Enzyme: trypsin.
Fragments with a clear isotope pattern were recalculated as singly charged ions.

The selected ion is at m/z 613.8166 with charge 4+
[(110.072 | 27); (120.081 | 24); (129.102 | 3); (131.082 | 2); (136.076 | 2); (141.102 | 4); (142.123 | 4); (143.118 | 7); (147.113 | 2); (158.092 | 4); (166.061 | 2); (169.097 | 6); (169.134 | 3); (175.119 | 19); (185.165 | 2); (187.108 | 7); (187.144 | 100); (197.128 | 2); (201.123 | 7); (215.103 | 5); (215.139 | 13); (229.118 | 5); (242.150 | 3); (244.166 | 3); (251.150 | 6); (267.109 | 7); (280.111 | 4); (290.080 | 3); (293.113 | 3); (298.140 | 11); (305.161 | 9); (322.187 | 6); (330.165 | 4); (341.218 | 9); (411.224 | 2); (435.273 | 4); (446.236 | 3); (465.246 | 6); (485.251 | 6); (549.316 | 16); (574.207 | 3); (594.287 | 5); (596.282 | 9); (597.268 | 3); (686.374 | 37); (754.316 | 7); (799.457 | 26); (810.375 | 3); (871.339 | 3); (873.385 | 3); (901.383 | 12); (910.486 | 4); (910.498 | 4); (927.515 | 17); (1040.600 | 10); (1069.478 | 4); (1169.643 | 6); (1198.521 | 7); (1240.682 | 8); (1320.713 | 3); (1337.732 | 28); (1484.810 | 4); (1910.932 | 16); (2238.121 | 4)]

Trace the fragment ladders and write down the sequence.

The precursor at m/z 613.8166, charge 4+, has a neutral mass of 2451.237 Da.

y series, read from the C-terminus, beginning at water plus a proton (19.018):
y1 175.119: +156.101 = R
y2 322.187: +147.068 = F
y3 435.273: +113.086 = L/I
y4 549.316: +114.043 = N
y5 686.374: +137.058 = H
y6 799.457: +113.083 = L/I
y7 927.515: +128.058 = Q
y8 1040.600: +113.085 = L/I
y9 1169.643: +129.043 = E
y10 1240.682: +71.039 = A
y11 1337.732: +97.050 = P
y12 1484.810: +147.078 = F
y(n) 1910.932: +426.122 = a gap, not read here
y(n) 2238.121: +327.189 = a gap, not read here
Remainder from the last y ion to MH+: 214.12 = a gap (could be L/I + T, in either order)

We read the b series from the N-terminus, starting from a proton (1.007):
b2 215.139: +214.132 = a gap (could be L/I + T, in either order)
b3 330.165: +115.026 = D

Across the two ladders, b 330.165 to the complement of y 1910.932: 212.15 = a gap (could be L/I + V, in either order)

Reading, N- to C-terminus: <214.132>D<212.15><426.122>FPAELQLHNLFR (unresolved stretches are given as masses). Each L may be isoleucine.

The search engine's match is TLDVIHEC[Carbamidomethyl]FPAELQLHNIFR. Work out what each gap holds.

TL accounts for the 214.132 gap (calc. 214.132).
VI accounts for the 212.15 gap (calc. 212.152).
HEC[Carbamidomethyl] accounts for the 426.122 gap (calc. 426.132).
Total: 2451.237 Da calculated, 2451.237 Da from the precursor.

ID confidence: 0.99
Fragment matches: 110.072 [H immonium], 120.081 [F immonium], 141.102 [internal PA-CO], 158.092 [y1-NH3], 169.097 [internal PA], 175.119 [y1], 187.108 [internal DV-CO], 187.144 [a2], 197.128 [b2-H2O], 201.123 [internal LD-CO], 215.103 [internal DV], 215.139 [b2], 229.118 [internal LD], 242.150 [internal LQ], 251.150 [internal IH], 267.109 [internal HE], 290.080 [internal EC[Carbamidomethyl]], 298.140 [internal PAE], 305.161 [y2-NH3], 322.187 [y2], 330.165 [b3], 411.224 [b4-H2O], 435.273 [y3], 465.246 [internal DVIH], 549.316 [y4], 574.207 [internal HEC[Carbamidomethyl]F], 686.374 [y5], 799.457 [y6], 910.486 [y7-NH3], 927.515 [y7], 1040.600 [y8], 1169.643 [y9], 1240.682 [y10], 1320.713 [y11-NH3], 1337.732 [y11], 1484.810 [y12], 1910.932 [y15], 2238.121 [y18]